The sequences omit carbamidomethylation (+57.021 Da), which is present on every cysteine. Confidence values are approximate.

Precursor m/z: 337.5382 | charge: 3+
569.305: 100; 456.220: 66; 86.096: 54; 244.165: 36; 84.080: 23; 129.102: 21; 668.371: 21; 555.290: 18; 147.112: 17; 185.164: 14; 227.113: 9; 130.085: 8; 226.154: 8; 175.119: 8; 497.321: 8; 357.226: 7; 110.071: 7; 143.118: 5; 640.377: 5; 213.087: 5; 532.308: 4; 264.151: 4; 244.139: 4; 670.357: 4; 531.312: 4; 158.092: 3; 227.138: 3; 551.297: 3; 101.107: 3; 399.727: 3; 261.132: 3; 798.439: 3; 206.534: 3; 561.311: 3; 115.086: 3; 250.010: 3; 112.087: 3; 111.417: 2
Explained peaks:
y1 +K	147.112
y2 +P	244.165
y7	798.439
y7++	399.727
b6	668.371
y1-H2O	129.102
y1-NH3	130.085
y2-H2O	226.154
y2-NH3	227.138
a2	185.164
a6	640.377
internal LSR	357.226
internal SRPD	456.220
imm. K-NH3	84.080
imm. L/I	86.096
imm. K	101.107
imm. R-NH3	112.087
Suggested sequence: VLSRPDVPK 0.98
Molecular formula: C45H79N13O13
Intensity explained: 59%
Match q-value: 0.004
From protein: Prohibitin (TGME49_233100, A0A125YWW4)
Protein's organism: Toxoplasma gondii
Stretches of unproven order: V1-L2, S3-D6

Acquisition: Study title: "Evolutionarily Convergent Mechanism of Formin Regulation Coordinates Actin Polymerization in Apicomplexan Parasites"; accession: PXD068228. This sample is of Toxoplasma gondii ME49 origin. Experimental condition: strain: ME49; extract: in-gel tryptic digest. The digestion used trypsin. Recorded on Orbitrap Eclipse.